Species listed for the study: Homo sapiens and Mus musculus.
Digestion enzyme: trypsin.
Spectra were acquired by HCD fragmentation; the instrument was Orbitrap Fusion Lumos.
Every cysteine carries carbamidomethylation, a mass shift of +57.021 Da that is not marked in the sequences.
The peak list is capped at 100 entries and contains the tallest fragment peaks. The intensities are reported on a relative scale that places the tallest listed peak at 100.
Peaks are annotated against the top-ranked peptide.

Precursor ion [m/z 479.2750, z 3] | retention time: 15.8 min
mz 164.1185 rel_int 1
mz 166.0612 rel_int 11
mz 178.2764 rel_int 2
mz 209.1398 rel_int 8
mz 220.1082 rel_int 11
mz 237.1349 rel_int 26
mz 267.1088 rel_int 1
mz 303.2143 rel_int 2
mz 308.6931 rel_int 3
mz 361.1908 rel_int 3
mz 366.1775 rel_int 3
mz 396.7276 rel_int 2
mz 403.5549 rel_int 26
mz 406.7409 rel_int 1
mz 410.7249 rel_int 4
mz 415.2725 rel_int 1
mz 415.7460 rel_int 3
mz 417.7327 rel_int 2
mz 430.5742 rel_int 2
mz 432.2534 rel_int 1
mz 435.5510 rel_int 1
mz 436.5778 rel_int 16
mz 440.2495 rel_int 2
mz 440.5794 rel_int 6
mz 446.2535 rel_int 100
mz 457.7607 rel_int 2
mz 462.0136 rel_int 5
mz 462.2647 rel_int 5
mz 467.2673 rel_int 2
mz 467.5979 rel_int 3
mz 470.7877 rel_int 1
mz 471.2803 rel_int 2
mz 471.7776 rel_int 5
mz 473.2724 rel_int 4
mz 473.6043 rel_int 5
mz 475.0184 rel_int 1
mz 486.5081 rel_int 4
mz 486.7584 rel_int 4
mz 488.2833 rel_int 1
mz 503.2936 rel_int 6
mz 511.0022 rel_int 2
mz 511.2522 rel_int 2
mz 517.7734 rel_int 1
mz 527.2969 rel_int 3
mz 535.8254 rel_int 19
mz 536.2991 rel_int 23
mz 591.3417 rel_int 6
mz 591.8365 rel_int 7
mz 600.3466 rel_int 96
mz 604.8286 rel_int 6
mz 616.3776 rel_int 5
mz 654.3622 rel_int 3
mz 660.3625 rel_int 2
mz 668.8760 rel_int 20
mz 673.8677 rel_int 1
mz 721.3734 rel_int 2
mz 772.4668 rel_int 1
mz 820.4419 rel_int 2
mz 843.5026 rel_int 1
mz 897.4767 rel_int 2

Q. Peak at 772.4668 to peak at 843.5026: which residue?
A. A gap of 71.0358 fits alanine (A), residue mass 71.0371.

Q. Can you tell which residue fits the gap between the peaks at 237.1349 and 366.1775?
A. The spacing of 129.0426 matches glutamate (E), whose residue mass is 129.0426.

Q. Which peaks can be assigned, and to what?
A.
| m/z | ion |
|---|---|
| 446.25 | y12+++ |
| 600.35 | y11++ |
| 237.13 | b2 |
| 668.88 | y12++ |
| 535.83 | y10++ |
| 209.14 | a2 |
| 591.84 | y11-NH3++ |
| 591.34 | y11-H2O++ |
| 503.29 | y4 |
| 616.38 | y5 |
| 473.60 | parent-NH3+++ |
| 473.27 | parent-H2O+++ |
| 410.72 | b8++ |
| 308.69 | y5++ |
| 366.18 | b3 |
| 361.19 | b7++ |
| 467.27 | b9++ |
| 820.44 | b8 |
| 303.21 | y2 |
| 721.37 | b7 |
| 660.36 | y12-NH3++ |
| 843.50 | y8 |
| 432.25 | y3 |
| 267.11 | HE internal |
| 772.47 | y7 |

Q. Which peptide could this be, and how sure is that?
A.
1. VHEARAGVLAERK | confident, 99%